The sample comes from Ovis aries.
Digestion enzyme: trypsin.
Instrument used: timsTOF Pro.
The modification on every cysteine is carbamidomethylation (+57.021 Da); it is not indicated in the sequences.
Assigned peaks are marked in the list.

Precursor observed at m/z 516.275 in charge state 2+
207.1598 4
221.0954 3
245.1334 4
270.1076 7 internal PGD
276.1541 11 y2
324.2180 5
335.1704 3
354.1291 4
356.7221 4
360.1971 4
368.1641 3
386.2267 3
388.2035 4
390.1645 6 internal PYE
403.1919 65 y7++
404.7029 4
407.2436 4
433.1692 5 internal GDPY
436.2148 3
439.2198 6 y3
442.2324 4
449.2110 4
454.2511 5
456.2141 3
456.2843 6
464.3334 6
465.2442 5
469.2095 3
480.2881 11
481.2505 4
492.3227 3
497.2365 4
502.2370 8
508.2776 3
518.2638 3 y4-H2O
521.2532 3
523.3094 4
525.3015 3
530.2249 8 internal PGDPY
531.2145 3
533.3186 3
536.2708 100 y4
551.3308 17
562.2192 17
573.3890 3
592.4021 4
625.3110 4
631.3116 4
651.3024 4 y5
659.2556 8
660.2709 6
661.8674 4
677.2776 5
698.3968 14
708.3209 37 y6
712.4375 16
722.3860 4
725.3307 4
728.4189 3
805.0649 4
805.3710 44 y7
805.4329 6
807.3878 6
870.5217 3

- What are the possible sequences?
  LLPGDPYEK (99%)

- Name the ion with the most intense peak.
  Peak m/z 536.2708 -> y4: the last 4 residues (PYEK), charge 1+.

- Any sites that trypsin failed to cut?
  No missed sites.

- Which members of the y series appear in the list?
  y2, y3, y4, y5, y6 and y7.